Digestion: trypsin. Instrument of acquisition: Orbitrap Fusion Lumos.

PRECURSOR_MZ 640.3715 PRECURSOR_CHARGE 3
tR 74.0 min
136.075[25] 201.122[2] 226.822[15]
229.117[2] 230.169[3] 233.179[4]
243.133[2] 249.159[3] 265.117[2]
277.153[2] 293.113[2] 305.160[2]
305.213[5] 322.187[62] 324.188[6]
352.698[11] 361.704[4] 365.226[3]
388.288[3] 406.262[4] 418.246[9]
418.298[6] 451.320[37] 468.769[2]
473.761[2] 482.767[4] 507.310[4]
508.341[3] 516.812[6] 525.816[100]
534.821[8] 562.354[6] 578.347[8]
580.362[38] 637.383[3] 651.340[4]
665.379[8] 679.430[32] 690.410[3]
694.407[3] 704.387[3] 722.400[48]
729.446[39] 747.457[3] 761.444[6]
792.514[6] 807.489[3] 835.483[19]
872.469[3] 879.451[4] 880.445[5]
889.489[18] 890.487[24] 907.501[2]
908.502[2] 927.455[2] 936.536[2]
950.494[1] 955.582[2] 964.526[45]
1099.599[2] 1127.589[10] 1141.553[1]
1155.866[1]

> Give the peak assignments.
136.08 (immonium Y) | 201.12 (int VE-CO) | 229.12 (int VE) | 243.13 (int LQ[+0.9840]) | 249.16 (int YI-CO) | 265.12 (int Q[+0.9840]Y-CO) | 277.15 (int YI) | 293.11 (int Q[+0.9840]Y) | 305.21 (intact tag) | 406.26 (b1) | 451.32 (y1) | 507.31 (b2) | 562.35 (y2-H2O) | 578.35 (b3) | 580.36 (y2) | 637.38 (a4) | 665.38 (b4) | 679.43 (y3) | 694.41 (a5) | 704.39 (b5-H2O) | 722.40 (b5) | 792.51 (y4) | 807.49 (a6) | 835.48 (b6) | 936.54 (a7) | 955.58 (y5) | 964.53 (b7) | 1099.60 (a8) | 1127.59 (b8)

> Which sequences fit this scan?
[+304.2071]-TTASGLQ[+0.9840]YIVEK[+304.2071]
Estimated confidence: 99%
Not ruled out: none found

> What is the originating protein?
Peptidyl-prolyl cis-trans isomerase (fkpA, Q6MK44), residues 117 to 128.

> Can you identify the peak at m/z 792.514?
For m/z 792.514, the assignment is y4: the last 4 residues (IVEK), charge 1+.

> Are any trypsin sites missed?
No missed sites.

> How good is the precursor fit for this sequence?
Compared with the calculated m/z (640.3709), the error amounts to +1.0 ppm.